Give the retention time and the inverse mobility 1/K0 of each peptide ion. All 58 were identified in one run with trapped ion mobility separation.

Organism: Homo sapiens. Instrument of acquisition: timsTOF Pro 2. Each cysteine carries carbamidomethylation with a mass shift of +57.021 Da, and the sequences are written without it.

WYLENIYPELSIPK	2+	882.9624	51.0	1.099
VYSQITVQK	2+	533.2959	19.0	0.858
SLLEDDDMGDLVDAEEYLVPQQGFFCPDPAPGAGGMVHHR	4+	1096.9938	52.7	0.953
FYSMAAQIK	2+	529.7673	29.2	0.866
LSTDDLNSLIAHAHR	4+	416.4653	36.4	0.735
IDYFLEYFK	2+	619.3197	48.4	0.932
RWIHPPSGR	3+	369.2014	12.2	0.746
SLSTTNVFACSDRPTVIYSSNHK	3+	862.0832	33.1	1.090
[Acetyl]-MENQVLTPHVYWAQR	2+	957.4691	43.7	1.146
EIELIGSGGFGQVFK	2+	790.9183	47.7	1.041
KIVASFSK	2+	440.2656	13.2	0.803
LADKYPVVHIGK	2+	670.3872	23.3	1.006
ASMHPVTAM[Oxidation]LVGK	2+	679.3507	22.6	0.978
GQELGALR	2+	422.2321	18.2	0.781
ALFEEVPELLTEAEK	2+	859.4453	50.8	1.087
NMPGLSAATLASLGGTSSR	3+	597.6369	42.9	0.933
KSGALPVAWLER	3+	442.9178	37.3	0.741
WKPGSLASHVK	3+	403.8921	16.4	0.758
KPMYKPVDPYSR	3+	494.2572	17.1	0.830
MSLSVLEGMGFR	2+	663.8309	47.5	0.943
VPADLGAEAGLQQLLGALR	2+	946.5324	54.1	1.149
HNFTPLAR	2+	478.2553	16.2	0.834
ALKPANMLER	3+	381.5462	21.0	0.736
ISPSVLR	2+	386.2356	21.0	0.746
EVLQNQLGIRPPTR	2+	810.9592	30.6	1.048
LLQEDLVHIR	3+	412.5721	33.3	0.751
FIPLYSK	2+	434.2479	30.8	0.797
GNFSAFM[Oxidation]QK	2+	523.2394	27.4	0.836
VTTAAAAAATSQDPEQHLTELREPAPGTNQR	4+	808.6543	31.2	1.044
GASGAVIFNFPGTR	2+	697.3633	41.8	1.010
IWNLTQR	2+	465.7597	28.4	0.817
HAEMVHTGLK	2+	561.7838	10.7	0.884
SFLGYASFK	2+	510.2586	37.7	0.843
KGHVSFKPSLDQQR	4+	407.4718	13.7	0.745
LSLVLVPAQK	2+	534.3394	39.2	0.857
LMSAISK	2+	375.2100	16.1	0.726
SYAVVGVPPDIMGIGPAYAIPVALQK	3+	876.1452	54.2	1.103
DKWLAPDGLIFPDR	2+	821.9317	45.5	1.055
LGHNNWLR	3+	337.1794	17.7	0.692
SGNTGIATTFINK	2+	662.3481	30.4	0.956
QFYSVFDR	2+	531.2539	35.4	0.861
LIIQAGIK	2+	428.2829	29.1	0.784
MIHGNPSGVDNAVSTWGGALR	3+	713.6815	37.2	0.891
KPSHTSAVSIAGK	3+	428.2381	8.4	0.745
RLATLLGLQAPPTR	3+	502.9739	36.7	0.866
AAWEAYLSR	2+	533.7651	35.6	0.863
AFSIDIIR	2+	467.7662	40.9	0.840
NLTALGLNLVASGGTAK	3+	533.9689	44.3	0.840
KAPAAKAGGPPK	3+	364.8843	12.6	0.706
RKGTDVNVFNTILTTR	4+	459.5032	36.6	0.820
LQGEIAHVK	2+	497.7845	13.0	0.849
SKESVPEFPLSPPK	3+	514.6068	33.9	0.775
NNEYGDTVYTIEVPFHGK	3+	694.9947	39.7	0.947
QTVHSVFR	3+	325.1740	13.0	0.724
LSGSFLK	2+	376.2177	26.8	0.723
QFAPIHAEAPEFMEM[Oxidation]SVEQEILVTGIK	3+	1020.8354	51.1	1.096
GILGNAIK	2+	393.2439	25.8	0.750
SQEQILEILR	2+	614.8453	41.8	0.928